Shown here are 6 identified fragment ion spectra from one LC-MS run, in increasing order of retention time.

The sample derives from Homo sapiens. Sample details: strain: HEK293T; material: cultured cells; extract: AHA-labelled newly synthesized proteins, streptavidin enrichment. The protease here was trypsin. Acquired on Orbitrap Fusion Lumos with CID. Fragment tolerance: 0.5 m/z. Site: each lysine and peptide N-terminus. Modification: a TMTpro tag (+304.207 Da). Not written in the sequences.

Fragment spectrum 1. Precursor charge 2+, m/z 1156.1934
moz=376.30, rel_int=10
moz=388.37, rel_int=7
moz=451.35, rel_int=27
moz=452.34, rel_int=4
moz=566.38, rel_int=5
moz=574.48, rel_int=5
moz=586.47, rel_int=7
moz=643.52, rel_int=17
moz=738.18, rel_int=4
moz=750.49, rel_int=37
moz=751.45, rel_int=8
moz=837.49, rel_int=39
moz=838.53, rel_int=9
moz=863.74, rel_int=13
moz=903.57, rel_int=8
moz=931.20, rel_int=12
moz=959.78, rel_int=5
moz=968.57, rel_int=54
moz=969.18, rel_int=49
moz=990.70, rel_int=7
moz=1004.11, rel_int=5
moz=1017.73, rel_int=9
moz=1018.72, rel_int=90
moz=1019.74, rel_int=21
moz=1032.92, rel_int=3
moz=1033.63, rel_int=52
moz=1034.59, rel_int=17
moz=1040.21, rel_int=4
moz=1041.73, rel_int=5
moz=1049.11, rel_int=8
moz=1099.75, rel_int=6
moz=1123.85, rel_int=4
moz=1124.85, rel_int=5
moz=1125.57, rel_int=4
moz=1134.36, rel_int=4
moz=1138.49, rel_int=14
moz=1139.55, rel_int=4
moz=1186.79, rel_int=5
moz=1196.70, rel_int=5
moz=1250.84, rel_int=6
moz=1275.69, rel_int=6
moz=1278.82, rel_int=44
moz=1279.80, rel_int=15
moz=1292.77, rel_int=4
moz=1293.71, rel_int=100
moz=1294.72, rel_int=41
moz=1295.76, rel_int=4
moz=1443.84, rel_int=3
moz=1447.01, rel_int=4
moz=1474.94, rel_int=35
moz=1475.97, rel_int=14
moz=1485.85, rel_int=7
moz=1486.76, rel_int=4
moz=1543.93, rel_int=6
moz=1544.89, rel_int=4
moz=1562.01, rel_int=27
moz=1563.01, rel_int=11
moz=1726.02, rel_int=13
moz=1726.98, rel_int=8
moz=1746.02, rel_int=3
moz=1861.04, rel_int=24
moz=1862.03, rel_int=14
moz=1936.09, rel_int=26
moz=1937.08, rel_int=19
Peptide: APLKPYPVSPSDK (99%)
PTMs: only the fixed ones; Theoretical neutral mass: 2310.3769 Da; Precursor error: -2.0 ppm; Bond coverage: 9 of 12; Source protein: Isoleucine--tRNA ligase, cytoplasmic (IARS1, P41252); Precursor neutral mass: 2310.372 Da
Matched peaks: 1293.71 [y9], 1018.72 [b4], 968.57 [y12²⁺], 1033.63 [y7], 1278.82 [b6], 1294.72 [y9+i], 837.49 [y5], 750.49 [y4], 1474.94 [b8], 1562.01 [b9], 451.35 [y1], 1936.09 [y12], 1861.04 [b12], 1019.74 [b4+i], 1937.08 [y12+i], 1034.59 [y7+i], 1279.80 [b6+i], 1862.03 [b12+i], 1475.97 [b8+i], 863.74 [y10²⁺], 1726.02 [y10], 931.20 [b12²⁺], 1563.01 [b9+i], 376.30 [b1], 838.53 [y5+i], 751.45 [y4+i], 1726.98 [y10+i], 990.70 [a4], 586.47 [b3], 1543.93 [b9-H2O], 1275.69 [y9-H2O], 1250.84 [a6], 1196.70 [y8], 959.78 [y12-H2O²⁺], 566.38 [y2], 738.18 [b8²⁺], 1447.01 [a8], 452.34 [y1+i], 1746.02 [b11]

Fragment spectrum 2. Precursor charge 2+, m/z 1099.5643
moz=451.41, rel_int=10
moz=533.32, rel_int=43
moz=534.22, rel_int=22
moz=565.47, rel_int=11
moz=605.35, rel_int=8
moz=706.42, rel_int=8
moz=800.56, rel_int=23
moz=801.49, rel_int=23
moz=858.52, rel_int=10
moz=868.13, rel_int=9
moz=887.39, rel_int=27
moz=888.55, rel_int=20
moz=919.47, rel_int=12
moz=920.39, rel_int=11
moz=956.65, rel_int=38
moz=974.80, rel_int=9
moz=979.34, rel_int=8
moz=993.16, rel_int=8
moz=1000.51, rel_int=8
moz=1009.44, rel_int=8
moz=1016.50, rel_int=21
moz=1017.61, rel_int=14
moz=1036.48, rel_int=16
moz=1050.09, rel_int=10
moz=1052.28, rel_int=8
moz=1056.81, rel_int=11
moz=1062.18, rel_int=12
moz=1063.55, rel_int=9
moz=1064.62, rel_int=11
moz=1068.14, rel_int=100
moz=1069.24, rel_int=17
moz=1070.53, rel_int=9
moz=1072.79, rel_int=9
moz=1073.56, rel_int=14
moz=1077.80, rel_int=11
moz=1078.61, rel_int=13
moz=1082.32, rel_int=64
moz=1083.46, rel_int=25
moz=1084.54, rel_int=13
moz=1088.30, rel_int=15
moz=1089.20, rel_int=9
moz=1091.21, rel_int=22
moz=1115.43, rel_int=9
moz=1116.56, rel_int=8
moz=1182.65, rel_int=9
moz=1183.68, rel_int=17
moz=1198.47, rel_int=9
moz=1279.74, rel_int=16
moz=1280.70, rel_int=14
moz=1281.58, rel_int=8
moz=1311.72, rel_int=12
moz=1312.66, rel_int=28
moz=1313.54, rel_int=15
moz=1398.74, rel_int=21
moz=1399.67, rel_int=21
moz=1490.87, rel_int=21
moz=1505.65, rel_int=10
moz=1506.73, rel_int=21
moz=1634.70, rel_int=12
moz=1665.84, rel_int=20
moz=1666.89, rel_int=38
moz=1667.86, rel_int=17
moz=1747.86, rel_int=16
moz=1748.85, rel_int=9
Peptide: FLQSSSEVESPAVPSSSR (90%)
PTMs: only the fixed ones; Theoretical neutral mass: 2197.1187 Da; Precursor error: -2.1 ppm; Bond coverage: 7 of 17; Source protein: Protein MCM10 homolog (MCM10, Q7L590); Precursor neutral mass: 2197.114 Da
Matched peaks: 533.32 [y5], 887.39 [y9], 800.56 [y8], 1399.67 [b10+i], 1016.50 [y10], 1398.74 [b10], 1665.84 [b13], 1017.61 [y10+i], 1311.72 [b9], 565.47 [b2], 1505.65 [y15], 1115.43 [y11], 1182.65 [b8], 1116.56 [y11+i]

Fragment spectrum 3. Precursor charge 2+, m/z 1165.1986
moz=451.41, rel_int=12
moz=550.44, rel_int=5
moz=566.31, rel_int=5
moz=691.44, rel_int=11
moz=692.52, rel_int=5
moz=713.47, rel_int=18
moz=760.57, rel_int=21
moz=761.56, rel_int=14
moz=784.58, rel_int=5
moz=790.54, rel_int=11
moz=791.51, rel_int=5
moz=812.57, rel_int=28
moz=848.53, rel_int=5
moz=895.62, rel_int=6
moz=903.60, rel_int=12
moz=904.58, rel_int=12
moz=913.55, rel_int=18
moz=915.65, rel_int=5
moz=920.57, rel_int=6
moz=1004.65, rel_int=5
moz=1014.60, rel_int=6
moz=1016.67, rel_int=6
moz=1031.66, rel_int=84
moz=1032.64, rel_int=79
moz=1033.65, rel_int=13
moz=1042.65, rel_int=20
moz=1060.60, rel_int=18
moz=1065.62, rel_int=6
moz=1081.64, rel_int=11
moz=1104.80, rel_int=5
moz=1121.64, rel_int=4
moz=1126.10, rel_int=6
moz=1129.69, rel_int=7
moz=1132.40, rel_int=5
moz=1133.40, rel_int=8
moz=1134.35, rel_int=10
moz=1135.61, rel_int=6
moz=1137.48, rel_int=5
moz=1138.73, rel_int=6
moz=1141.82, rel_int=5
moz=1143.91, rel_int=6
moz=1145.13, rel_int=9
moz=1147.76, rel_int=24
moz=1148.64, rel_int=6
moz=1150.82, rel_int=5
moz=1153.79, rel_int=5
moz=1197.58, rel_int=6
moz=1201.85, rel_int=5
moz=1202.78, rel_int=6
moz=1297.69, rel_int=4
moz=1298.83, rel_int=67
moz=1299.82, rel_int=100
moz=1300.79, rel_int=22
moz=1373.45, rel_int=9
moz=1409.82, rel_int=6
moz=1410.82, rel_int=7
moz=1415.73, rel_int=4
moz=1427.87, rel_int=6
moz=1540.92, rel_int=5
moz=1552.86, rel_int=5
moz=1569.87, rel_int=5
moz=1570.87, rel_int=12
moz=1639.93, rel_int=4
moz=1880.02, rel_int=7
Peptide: LTGDVLQPPGTSVPIVK (99%)
PTMs: only the fixed ones; Theoretical neutral mass: 2328.3914 Da; Precursor error: -3.7 ppm; Bond coverage: 9 of 16; Source protein: Sex comb on midleg-like protein 2 (SCML2, Q9UQR0); Precursor neutral mass: 2328.383 Da
Matched peaks: 1031.66 [b7], 1298.83 [y10], 760.57 [y4], 761.56 [y4+i], 903.60 [b6], 451.41 [y1], 790.54 [b5], 691.44 [b4], 1409.82 [y11-NH3], 1014.60 [b7-NH3], 1201.85 [y9], 692.52 [b4+i], 1552.86 [b13-NH3], 791.51 [b5+i], 550.44 [y2], 1104.80 [y8], 1569.87 [b13]

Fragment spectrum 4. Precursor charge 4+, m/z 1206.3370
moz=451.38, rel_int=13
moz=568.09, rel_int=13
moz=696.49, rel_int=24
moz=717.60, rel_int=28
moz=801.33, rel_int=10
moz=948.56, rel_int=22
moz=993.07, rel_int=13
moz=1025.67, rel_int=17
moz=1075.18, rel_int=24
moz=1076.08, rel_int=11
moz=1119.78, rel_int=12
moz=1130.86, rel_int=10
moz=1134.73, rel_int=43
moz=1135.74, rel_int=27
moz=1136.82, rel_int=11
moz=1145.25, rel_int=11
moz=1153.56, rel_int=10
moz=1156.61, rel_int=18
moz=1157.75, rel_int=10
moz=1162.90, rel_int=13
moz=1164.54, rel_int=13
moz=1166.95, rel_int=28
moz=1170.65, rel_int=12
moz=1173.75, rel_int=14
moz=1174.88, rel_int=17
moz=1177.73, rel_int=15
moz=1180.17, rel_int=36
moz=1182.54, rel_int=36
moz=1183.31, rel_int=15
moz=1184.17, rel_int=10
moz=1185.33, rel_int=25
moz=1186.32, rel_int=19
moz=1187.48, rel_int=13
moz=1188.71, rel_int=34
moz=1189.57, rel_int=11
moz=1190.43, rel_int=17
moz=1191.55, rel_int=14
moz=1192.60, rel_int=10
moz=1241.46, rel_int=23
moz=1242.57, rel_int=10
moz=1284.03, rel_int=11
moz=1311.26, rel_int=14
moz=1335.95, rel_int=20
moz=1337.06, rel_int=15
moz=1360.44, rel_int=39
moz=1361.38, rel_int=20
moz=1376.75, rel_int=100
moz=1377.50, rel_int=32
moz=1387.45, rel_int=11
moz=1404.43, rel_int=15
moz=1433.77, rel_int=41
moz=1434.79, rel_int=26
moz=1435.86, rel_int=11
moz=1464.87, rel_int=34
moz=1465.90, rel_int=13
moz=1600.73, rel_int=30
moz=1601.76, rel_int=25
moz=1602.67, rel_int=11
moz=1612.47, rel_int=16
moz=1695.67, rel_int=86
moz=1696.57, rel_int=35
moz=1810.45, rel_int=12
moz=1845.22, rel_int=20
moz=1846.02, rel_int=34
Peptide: AFDEDEDDPYVPMRPGVATPLVSSSDYMPMAPQNVSASK (90%)
PTMs: only the fixed ones; Theoretical neutral mass: 4821.3109 Da; Precursor error: +1.7 ppm; Bond coverage: 8 of 38; Source protein: Insulin receptor substrate 4 (IRS4, O14654); Precursor neutral mass: 4821.319 Da
Matched peaks: 1695.67 [b28²⁺], 1134.73 [y8], 1433.77 [y11], 1360.44 [b22²⁺], 1188.71 [y9-NH3 or y31-H2O³⁺], 1600.73 [b11], 717.60 [y11²⁺], 1135.74 [y8+i], 1434.79 [y11+i], 1601.76 [b11+i], 696.49 [y4], 1075.18 [y28³⁺], 1241.46 [b8], 1845.22 [b31²⁺], 451.38 [y1], 568.09 [y8²⁺], 1119.78 [b17²⁺], 1242.57 [b8+i]

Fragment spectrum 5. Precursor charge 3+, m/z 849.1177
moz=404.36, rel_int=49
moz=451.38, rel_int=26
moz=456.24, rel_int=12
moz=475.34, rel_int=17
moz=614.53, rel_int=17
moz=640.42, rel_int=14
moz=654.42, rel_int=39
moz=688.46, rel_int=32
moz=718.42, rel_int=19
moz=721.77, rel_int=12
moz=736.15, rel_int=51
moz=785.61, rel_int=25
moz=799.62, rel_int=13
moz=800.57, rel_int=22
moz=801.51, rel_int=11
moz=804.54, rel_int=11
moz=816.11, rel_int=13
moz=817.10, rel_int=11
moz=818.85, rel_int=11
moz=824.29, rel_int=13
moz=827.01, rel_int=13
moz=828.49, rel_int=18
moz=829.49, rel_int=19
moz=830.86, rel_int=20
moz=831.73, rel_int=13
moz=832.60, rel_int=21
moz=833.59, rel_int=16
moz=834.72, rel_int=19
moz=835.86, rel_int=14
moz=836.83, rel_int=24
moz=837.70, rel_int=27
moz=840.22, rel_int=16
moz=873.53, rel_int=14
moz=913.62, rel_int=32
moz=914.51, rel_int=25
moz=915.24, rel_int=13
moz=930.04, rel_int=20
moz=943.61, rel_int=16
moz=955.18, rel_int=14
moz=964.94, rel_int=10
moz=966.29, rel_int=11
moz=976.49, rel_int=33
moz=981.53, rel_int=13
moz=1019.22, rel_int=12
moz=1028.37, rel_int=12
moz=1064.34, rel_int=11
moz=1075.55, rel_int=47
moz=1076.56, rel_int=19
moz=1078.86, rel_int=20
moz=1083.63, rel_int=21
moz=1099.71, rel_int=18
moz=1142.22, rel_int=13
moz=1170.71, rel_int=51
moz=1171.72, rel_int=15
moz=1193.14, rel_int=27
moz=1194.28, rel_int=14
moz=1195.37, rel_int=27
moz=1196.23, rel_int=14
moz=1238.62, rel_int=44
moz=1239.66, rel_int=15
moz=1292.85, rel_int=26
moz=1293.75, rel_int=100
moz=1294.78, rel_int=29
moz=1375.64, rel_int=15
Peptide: GIPVELWAHYVEELNSTQR (99%)
PTMs: only the fixed ones; Theoretical neutral mass: 2544.3297 Da; Precursor error: +0.6 ppm; Bond coverage: 11 of 18; Source protein: HEAT repeat-containing protein 1 (HEATR1, Q9H583); Precursor neutral mass: 2544.331 Da
Matched peaks: 1170.71 [b8], 736.15 [b10²⁺], 404.36 [y3], 1075.55 [y9], 1238.62 [y10], 654.42 [b9²⁺], 976.49 [y8], 688.46 [y11²⁺], 913.62 [b6], 785.61 [b11²⁺], 800.57 [b5], 829.49 [y7-H2O], 1076.56 [y9+i], 718.42 [y6], 1099.71 [b7], 475.34 [b2], 1239.66 [y10+i], 1375.64 [y11], 1171.72 [b8+i], 873.53 [y14²⁺], 1019.22 [b15-H2O²⁺], 1028.37 [b15²⁺], 801.51 [b5+i]

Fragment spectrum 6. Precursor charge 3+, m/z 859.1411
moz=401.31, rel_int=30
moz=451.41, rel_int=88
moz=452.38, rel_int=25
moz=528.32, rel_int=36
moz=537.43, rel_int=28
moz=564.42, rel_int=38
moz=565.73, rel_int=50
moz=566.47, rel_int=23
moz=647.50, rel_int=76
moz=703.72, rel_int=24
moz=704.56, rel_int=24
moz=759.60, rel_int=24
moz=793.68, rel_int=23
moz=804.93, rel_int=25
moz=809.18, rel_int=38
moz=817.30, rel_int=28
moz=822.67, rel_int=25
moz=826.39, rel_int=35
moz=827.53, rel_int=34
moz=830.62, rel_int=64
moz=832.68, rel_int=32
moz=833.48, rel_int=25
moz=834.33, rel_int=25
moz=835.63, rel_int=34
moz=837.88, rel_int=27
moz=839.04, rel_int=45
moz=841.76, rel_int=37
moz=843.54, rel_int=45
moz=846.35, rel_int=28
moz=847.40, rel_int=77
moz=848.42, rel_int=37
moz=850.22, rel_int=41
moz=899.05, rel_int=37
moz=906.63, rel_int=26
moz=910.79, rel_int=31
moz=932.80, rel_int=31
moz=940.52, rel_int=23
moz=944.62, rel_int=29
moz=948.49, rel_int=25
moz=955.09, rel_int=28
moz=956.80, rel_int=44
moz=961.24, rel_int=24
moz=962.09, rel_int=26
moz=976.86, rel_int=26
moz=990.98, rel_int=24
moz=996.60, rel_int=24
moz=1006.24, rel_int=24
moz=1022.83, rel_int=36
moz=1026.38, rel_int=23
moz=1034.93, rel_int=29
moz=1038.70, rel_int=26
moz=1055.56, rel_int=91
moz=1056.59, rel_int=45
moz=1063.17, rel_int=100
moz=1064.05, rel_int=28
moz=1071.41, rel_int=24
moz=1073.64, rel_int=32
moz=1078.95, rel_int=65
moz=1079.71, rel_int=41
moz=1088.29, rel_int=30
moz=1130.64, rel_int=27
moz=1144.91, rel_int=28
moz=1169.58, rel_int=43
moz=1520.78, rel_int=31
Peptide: LDLLANEGYLNPQNDTVILR (90%)
PTMs: only the fixed ones; Theoretical neutral mass: 2574.3978 Da; Precursor error: +1.4 ppm; Bond coverage: 9 of 19; Source protein: E3 ubiquitin-protein ligase TRIM37 (TRIM37, O94972); Precursor neutral mass: 2574.401 Da
Matched peaks: 1055.56 [y9], 830.62 [y7 or b5], 1056.59 [y9+i], 1169.58 [y10], 1073.64 [b7], 1520.78 [b11], 1088.29 [b17²⁺], 401.31 [y3], 944.62 [b6], 537.43 [b7²⁺], 1144.91 [b18²⁺], 1130.64 [b8], 1038.70 [b16²⁺], 759.60 [b4], 940.52 [y8-H2O]